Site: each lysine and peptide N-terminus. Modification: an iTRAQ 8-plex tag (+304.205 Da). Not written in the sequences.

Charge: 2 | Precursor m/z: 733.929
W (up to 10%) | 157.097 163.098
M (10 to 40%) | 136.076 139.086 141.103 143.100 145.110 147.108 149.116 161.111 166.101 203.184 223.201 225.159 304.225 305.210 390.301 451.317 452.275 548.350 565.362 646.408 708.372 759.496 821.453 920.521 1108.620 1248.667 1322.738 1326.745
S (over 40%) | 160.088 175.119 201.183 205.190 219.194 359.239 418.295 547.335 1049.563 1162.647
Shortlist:
1. LEVIFSDLAR	0.99
Modifications: only the fixed ones; Elemental formula: C60[13C]7H111N16[15N]O19; Calculated monoisotopic mass: 1465.8447 Da; Source protein: NCK interacting protein with SH3 domain (A0A3Q1GCS2); Protein's organism: Acanthochromis polyacanthus; Residues whose order the peaks leave open: F5-D7, L8-A9
Interpreted peaks: y1+ (175.119) | tag ion (305.210) | y3+ (359.239) | a1+ (390.301) | b1+ (418.295) | b2+ (547.335) | b3+ (646.408) | y6+ (708.372) | b4+ (759.496) | y7+ (821.453) | y8+ (920.521) | y9+ (1049.563) | b7+ (1108.620)

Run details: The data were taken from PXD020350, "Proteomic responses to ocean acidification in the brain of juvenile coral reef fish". Material from Acanthochromis polyacanthus was analysed. Experimental condition: material: whole brain; time: juvenile, 5 weeks old; extract: protein, tryptic peptides, SCX fractionated; mixed channels: control and elevated CO2 (short-term, long-term, inter-generational) for sensitive and tolerant parental phenotypes. The enzyme used for digestion was trypsin. Acquired on Q Exactive HF.